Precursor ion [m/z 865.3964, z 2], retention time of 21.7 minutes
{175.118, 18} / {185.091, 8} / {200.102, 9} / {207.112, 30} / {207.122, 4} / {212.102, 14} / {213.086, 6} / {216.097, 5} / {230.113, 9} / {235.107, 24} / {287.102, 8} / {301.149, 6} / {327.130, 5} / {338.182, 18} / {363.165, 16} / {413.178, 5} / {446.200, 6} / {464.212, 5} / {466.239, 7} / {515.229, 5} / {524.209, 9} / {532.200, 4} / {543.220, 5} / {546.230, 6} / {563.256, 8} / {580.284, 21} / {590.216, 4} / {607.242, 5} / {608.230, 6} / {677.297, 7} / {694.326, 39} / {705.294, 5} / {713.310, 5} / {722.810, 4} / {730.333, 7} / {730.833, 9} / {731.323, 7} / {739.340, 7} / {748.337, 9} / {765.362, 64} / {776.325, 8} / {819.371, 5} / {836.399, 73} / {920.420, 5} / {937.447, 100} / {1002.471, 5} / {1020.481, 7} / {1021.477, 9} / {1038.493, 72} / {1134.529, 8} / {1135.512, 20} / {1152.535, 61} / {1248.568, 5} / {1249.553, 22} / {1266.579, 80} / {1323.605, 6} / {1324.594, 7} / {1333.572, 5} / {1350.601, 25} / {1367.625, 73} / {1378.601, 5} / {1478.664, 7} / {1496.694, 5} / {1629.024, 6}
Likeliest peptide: YAQTNNTTAANNQYR (99%)
PTMs: none
Chemical formula: C71H108N24O27
Precursor error: -1.9 ppm
Backbone bonds with an ion: 13 of 14
Species: Flavobacterium johnsoniae
Precursor neutral mass: 1728.778 Da
Order not fixed by the main ion series: Y1-A2
Peak annotations:
{175.118, 18} "y(1)" / {185.091, 8} "unassigned" / {200.102, 9} "int AQ" / {207.112, 30} "a(2)" / {207.122, 4} "unassigned" / {212.102, 14} "int QT-18" / {213.086, 6} "unassigned" / {216.097, 5} "int TN" / {230.113, 9} "int QT" / {235.107, 24} "b(2)" / {287.102, 8} "unassigned" / {301.149, 6} "int AQT" / {327.130, 5} "unassigned" / {338.182, 18} "y(2)" / {363.165, 16} "b(3)" / {413.178, 5} "unassigned" / {446.200, 6} "b(4)-18" / {464.212, 5} "b(4)" / {466.239, 7} "y(3)" / {515.229, 5} "unassigned" / {524.209, 9} "unassigned" / {532.200, 4} "unassigned" / {543.220, 5} "unassigned" / {546.230, 6} "unassigned" / {563.256, 8} "y(4)-17" / {580.284, 21} "y(4)" / {590.216, 4} "unassigned" / {607.242, 5} "unassigned" / {608.230, 6} "unassigned" / {677.297, 7} "y(5)-17" / {694.326, 39} "y(5)" / {705.294, 5} "unassigned" / {713.310, 5} "unassigned" / {722.810, 4} "unassigned" / {730.333, 7} "unassigned" / {730.833, 9} "unassigned" / {731.323, 7} "unassigned" / {739.340, 7} "y(13)-18^2" / {748.337, 9} "unassigned" / {765.362, 64} "y(6)" / {776.325, 8} "b(7)-17" / {819.371, 5} "y(7)-17" / {836.399, 73} "y(7)" / {920.420, 5} "y(8)-17" / {937.447, 100} "y(8)" / {1002.471, 5} "unassigned" / {1020.481, 7} "y(9)-18" / {1021.477, 9} "y(9)-18+i" / {1038.493, 72} "y(9)" / {1134.529, 8} "y(10)-18" / {1135.512, 20} "y(10)-17" / {1152.535, 61} "y(10)" / {1248.568, 5} "y(11)-18" / {1249.553, 22} "y(11)-17" / {1266.579, 80} "y(11)" / {1323.605, 6} "unassigned" / {1324.594, 7} "unassigned" / {1333.572, 5} "unassigned" / {1350.601, 25} "y(12)-17" / {1367.625, 73} "y(12)" / {1378.601, 5} "unassigned" / {1478.664, 7} "y(13)-17" / {1496.694, 5} "unassigned" / {1629.024, 6} "unassigned"

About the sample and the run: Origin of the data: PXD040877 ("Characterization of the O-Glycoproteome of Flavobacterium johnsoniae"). Sampled organism(s): Flavobacterium johnsoniae UW101. Protein cleavage by trypsin. The instrument used was Orbitrap Fusion Lumos.